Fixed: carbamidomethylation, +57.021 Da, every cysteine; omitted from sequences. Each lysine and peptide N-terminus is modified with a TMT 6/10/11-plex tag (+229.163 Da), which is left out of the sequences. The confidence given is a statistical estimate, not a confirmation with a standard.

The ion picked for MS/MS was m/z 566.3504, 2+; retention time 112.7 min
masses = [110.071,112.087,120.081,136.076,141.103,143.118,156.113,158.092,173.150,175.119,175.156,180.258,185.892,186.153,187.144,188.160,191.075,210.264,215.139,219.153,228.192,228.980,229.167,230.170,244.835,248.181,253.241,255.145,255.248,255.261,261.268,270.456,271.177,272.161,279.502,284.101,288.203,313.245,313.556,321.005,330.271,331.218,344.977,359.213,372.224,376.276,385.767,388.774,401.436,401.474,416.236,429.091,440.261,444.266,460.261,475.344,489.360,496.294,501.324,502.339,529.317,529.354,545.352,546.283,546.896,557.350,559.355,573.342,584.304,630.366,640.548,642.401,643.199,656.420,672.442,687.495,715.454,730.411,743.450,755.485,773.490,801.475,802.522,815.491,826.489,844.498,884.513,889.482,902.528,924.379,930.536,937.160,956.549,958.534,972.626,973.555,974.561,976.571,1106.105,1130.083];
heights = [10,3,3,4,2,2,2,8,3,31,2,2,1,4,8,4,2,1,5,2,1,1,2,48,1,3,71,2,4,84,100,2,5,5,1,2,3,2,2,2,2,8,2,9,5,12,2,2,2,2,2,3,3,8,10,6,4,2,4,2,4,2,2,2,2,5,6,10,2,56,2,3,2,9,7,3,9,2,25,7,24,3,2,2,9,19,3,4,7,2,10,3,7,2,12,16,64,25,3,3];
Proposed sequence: ETLGLTLR, secure
Mods: only the fixed ones; Chemical formula: C47[13C]4H91N12[15N]O15; Bond coverage: 7 of 7; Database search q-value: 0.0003; Taxon: Mytilus galloprovincialis; Observed mass: 1130.686 Da; Order not shown by the fragments: none
Assignments: imm. R-17 (112.09) | y_1-17 (158.09) | y_1 (175.12) | intact tag (230.17) | y_2-17 (271.18) | int. TLG (272.16) | y_2 (288.20) | a_1 (331.22) | b_1 (359.21) | y_3-17 (372.22) | b_2 (460.26) | y_4 (502.34) | a_3 (545.35) | precursor-18(2+) (557.35) | y_5 (559.36) | b_3 (573.34) | b_4 (630.37) | y_6 (672.44) | a_5 (715.45) | b_5 (743.45) | y_7-18 (755.49) | y_7 (773.49) | b_6-18 (826.49) | b_6 (844.50)

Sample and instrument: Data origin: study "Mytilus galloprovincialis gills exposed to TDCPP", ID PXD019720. Sampled organism(s): Mytilus galloprovincialis. Experimental condition: run type: fraction series; material: gills; mixed conditions: control, solvent control (acetone) and TDCPP 10 µg/L at 7 and 28 days; extract: high pH reversed-phase peptide fraction; fraction: fraction 5. Proteolysis: trypsin. Acquired on LTQ Orbitrap Elite.